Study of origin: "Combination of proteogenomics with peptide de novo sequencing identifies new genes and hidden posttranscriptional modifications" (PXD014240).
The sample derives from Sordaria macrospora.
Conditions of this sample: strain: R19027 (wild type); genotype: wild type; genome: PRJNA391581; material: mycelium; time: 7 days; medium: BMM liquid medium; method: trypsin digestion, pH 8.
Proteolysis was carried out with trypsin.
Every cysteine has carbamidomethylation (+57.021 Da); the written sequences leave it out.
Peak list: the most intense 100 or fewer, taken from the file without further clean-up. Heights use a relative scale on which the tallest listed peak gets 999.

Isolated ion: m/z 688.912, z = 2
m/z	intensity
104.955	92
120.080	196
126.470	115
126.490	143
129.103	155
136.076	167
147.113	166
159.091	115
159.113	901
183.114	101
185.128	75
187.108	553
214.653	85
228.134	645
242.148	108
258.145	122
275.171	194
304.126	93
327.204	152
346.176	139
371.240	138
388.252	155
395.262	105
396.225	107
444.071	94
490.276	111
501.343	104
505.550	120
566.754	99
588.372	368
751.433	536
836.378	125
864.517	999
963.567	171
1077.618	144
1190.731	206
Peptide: SVLNVLYSLIQK
Estimated probability: 99%
Chemical formula: C64H109N15O18 | Monoisotopic mass: 1375.8075 Da | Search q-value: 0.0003 | Protein match: Eukaryotic translation initiation factor 3 subunit L (SMACR_00095, A0A8S8ZTP2) | Organism: Sordaria macrospora | Observed mass: 1375.809 Da | Termini: one end was not made by the enzyme | Stretches of unproven order: S1-V2, N4-V5
Fragment ions:
129.103  y1-H2O
136.076  Y immonium
147.113  y1
159.113  a2
187.108  b2
228.134  LN internal
242.148  IQ internal
258.145  y2-NH3
275.171  y2
327.204  VLN internal
388.252  y3
396.225  b4-H2O
501.343  y4
588.372  y5
751.433  y6
864.517  y7
1077.618  y9
1190.731  y10